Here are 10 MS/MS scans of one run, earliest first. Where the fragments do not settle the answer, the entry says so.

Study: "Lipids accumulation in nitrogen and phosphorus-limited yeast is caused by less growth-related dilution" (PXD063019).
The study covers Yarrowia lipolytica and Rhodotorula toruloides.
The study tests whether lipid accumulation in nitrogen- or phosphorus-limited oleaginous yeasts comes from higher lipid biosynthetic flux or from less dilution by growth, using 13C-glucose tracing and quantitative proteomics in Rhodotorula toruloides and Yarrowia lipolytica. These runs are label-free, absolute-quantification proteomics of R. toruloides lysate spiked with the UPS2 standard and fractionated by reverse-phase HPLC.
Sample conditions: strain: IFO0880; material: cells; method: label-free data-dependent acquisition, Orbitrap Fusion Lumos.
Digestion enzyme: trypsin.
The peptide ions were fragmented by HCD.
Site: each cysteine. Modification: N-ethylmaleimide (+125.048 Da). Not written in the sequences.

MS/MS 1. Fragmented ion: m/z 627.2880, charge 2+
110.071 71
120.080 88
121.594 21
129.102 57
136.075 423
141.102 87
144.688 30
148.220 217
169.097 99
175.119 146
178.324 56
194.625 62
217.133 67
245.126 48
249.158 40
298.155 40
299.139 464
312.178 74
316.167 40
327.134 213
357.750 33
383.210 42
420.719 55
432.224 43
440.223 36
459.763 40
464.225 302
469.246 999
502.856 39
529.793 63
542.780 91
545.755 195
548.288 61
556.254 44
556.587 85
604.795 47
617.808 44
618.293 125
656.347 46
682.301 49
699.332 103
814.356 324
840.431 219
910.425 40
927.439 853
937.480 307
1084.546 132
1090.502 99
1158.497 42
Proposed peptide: YYLDH(ox)YAHR (75%)
Peak annotations: {"Imm-H": 110.07, "Imm-Y": 136.08, "y1": 175.12, "a2": 299.14, "y2": 312.18, "b2": 327.13, "y3": 383.21, "y7++": 464.23, "y8++": 545.76, "y5-NH3": 682.30, "y5": 699.33, "y6": 814.36, "y7-NH3": 910.43, "y7": 927.44, "y8": 1090.50}

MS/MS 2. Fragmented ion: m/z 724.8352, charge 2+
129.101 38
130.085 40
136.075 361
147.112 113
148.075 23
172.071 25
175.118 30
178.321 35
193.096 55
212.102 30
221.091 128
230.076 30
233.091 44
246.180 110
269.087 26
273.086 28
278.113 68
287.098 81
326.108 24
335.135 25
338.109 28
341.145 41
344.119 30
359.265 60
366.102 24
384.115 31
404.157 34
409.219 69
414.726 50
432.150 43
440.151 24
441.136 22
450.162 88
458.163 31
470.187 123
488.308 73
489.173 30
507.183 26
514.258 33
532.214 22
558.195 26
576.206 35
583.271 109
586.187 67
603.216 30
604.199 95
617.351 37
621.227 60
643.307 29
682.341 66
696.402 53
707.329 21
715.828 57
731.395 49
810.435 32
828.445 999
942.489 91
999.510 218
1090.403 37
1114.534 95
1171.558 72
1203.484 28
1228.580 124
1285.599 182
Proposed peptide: YGGGDGNPNEEIVK (99%)
Calculated monoisotopic mass: 1447.6579 Da; Precursor mass error: -1.4 ppm; Explained intensity: 85%; Bond coverage: 13 of 13; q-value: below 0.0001
Peak annotations: {"y1-H2O": 129.10, "y1-NH3": 130.09, "Imm-Y": 136.08, "y1": 147.11, "int(GN)": 172.07, "a2": 193.10, "int(NP)": 212.10, "b2": 221.09, "int(GGD)": 230.08, "y2": 246.18, "b3": 278.11, "int(DGN)": 287.10, "b4": 335.14, "int(PNE)": 341.15, "int(GDGN)": 344.12, "y3": 359.27, "y7++": 414.73, "b5-H2O": 432.15, "b5": 450.16, "int(PNEE)": 470.19, "y4": 488.31, "b6-H2O": 489.17, "b6": 507.18, "int(PNEEI)": 583.27, "b7-H2O": 603.22, "b7-NH3": 604.20, "y5": 617.35, "b7": 621.23, "y13++": 643.31, "int(PNEEIV)": 682.34, "precursor-H2O++": 715.83, "y6": 731.40, "y7-H2O": 810.44, "y7": 828.45, "y8": 942.49, "y9": 999.51, "b11": 1090.40, "y10": 1114.53, "y11": 1171.56, "b12": 1203.48, "y12": 1228.58, "y13": 1285.60}

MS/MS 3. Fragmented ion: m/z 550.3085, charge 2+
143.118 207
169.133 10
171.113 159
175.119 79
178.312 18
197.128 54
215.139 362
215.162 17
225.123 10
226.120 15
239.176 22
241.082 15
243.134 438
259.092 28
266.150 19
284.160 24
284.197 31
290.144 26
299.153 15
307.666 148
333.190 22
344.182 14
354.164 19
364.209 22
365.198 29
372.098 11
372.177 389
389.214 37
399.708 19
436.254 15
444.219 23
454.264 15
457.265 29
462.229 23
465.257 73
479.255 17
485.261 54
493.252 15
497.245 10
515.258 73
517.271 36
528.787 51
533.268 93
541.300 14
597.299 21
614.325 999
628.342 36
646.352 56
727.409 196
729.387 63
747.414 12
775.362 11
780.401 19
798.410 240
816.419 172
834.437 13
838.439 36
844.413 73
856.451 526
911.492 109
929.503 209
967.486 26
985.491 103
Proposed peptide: AVLST(-h2o)IAEGTR (90%)
Calculated monoisotopic mass: 1098.6033 Da; Precursor mass error: -0.8 ppm; Explained intensity: 32%; Bond coverage: 8 of 10; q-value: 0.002
Peak annotations: {"a2": 143.12, "b2": 171.11, "y1": 175.12, "int(LST(-h2o)-H2O)": 266.15, "int(LST(-h2o))": 284.16, "b3": 284.20, "y3": 333.19, "y7++": 365.20, "y8-H2O++": 399.71, "b5-H2O": 436.25, "y4-H2O": 444.22, "b5": 454.26, "y4": 462.23, "y9++": 465.26, "y5-H2O": 515.26, "y5": 533.27, "precursor-H2O++": 541.30, "y6-H2O": 628.34, "y6": 646.35, "y7": 729.39, "y8-H2O": 798.41, "y8": 816.42, "y9-H2O": 911.49, "y9": 929.50}

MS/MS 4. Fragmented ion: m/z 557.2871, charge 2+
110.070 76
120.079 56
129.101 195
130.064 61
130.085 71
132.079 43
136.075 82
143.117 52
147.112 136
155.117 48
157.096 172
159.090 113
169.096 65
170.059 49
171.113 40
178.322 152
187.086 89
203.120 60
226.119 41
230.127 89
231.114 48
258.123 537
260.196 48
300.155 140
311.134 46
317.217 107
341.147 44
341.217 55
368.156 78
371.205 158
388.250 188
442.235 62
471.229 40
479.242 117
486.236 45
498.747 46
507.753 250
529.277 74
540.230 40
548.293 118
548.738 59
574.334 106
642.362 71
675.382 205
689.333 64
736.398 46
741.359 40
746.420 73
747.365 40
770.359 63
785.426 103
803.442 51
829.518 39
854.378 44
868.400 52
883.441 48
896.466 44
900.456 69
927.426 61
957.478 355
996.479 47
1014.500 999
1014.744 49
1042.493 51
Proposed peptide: VGGD(-h2o)GATWAGLK (90%)
Calculated monoisotopic mass: 1112.5615 Da; Precursor mass error: -1.6 ppm; Explained intensity: 65%; Bond coverage: 11 of 11; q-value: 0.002
Peak annotations: {"a2": 129.10, "y1-NH3": 130.09, "int(GL-CO)": 143.12, "y1": 147.11, "b2": 157.10, "Imm-W": 159.09, "int(GL)": 171.11, "int(WA-CO)": 230.13, "int(WA)": 258.12, "y2": 260.20, "b4": 311.13, "y3": 317.22, "b5": 368.16, "y4": 388.25, "y10++": 479.24, "y11-H2O++": 498.75, "y11++": 507.75, "y5": 574.33, "y6": 675.38, "y7": 746.42, "y8-H2O": 785.43, "y8": 803.44, "b10": 854.38, "y9": 900.46, "y10": 957.48, "y11-H2O": 996.48, "y11": 1014.50}

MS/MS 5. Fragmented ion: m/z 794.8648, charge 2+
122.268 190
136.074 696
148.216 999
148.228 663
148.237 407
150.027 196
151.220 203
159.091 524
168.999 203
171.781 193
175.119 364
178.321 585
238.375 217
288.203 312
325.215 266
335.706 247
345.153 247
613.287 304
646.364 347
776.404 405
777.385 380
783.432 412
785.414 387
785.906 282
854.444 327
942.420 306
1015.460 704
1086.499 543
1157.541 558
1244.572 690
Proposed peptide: SAWSAASSDLYTSSR (90%)
Calculated monoisotopic mass: 1587.7165 Da; Precursor mass error: -0.9 ppm; Explained intensity: 38%; Bond coverage: 6 of 14; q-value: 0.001
Peak annotations: {"Imm-Y": 136.07, "Imm-W": 159.09, "y1": 175.12, "b3": 345.15, "y5": 613.29, "y9": 1015.46, "y10": 1086.50, "y11": 1157.54, "y12": 1244.57}

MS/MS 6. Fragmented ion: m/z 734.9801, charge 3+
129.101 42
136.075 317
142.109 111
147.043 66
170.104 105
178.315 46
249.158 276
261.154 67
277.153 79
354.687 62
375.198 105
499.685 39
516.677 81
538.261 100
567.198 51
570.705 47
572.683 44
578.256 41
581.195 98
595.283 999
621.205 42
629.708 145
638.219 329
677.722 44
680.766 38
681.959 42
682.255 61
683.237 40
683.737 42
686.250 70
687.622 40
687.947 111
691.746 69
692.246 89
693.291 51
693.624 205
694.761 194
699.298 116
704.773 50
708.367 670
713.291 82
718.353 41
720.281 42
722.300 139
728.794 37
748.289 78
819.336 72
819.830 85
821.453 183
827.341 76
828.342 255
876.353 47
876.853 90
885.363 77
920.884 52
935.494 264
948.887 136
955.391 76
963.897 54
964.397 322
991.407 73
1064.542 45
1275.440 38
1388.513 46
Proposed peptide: YLSANPDPNNENLIGYNNK with an iron(III) ion in place of three protons (+52.911 Da) (unlocalised) (90%)
Peak annotations: {"y1-H2O": 129.10, "Imm-Y": 136.08, "a2": 249.16, "y2": 261.15, "b2": 277.15, "y6++": 354.69, "y3": 375.20, "y4": 538.26, "y5-NH3": 578.26, "y5": 595.28, "y6": 708.37, "y7": 821.45, "y15-NH3++": 876.35, "y15-NH3++ M+1": 876.85, "y8": 935.49, "y17-NH3++": 955.39, "y17++": 963.90, "y9": 1064.54}

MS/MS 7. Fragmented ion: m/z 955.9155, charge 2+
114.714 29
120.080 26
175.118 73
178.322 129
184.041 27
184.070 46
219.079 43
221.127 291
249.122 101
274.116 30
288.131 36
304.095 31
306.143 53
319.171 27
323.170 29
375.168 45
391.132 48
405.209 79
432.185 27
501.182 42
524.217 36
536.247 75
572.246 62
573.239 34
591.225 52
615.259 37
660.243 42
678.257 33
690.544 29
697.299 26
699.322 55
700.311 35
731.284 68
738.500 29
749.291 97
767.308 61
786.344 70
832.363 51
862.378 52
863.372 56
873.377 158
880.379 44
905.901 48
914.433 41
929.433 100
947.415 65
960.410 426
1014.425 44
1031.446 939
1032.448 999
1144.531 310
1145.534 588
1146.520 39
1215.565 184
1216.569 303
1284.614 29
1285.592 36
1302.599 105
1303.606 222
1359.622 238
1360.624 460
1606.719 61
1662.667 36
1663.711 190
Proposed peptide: TFGCGSAIASSSYM(ox)TER at M+2 (65%)
Peak annotations: {"Imm-F": 120.08, "y1": 175.12, "a2": 221.13, "b2": 249.12, "b3-H2O": 288.13, "b3": 306.14, "y3": 405.21, "y9++": 524.22, "y10-NH3++": 572.25, "b5": 591.23, "b6-H2O": 660.24, "b6": 678.26, "y5-H2O": 697.30, "b7-H2O": 731.28, "b7": 749.29, "b8": 862.38}

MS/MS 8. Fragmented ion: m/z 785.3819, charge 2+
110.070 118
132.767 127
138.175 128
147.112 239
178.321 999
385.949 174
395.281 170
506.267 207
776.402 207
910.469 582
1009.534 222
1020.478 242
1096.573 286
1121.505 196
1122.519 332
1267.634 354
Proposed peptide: SSQGNSVYQIDMIK (90%)
Calculated monoisotopic mass: 1568.7505 Da; Precursor mass error: -0.8 ppm; Explained intensity: 41%; Bond coverage: 6 of 13; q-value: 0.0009
Peak annotations: {"y1": 147.11, "y4": 506.27, "y7": 910.47, "y8": 1009.53, "y9": 1096.57, "y11": 1267.63}

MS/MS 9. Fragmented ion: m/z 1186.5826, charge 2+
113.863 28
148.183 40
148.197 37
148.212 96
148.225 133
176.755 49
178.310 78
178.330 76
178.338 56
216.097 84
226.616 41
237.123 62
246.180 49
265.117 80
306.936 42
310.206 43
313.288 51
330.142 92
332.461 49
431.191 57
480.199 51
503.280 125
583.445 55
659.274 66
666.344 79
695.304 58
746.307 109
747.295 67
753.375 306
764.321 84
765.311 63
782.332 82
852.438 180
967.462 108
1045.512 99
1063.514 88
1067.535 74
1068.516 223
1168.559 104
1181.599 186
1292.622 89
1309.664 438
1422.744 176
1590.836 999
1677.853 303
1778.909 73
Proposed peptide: TYSQNTSPAIQITN(deam)VSYGAEVK (99%)
Calculated monoisotopic mass: 2371.1543 Da; Precursor mass error: -1.6 ppm; Explained intensity: 71%; Bond coverage: 14 of 21; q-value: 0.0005
Peak annotations: {"int(SQ)": 216.10, "a2": 237.12, "y2": 246.18, "b2": 265.12, "y5": 503.28, "y6": 666.34, "b6": 695.30, "y7": 753.38, "b7-H2O": 764.32, "b7-NH3": 765.31, "b7": 782.33, "y8": 852.44, "y9": 967.46, "b10": 1063.51, "y10": 1068.52, "y11": 1181.60, "y12-NH3": 1292.62, "y12": 1309.66, "y13": 1422.74, "y15": 1590.84, "y16": 1677.85, "y17": 1778.91}

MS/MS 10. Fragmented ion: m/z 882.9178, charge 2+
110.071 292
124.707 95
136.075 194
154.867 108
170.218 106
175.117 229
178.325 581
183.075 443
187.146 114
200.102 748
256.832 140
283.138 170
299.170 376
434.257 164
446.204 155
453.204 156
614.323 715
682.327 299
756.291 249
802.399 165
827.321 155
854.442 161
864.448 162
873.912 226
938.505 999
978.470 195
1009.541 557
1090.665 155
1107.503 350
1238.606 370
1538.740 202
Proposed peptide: PEGGWNDAPNLPGLGDR (90%)
Calculated monoisotopic mass: 1763.8227 Da; Precursor mass error: -0.9 ppm; Explained intensity: 43%; Bond coverage: 6 of 16; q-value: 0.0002
Peak annotations: {"y1": 175.12, "int(APN)": 283.14, "y6": 614.32, "b7": 756.29, "b8": 827.32, "precursor-H2O++": 873.91, "y9": 938.51, "y10": 1009.54, "y12": 1238.61, "y15": 1538.74}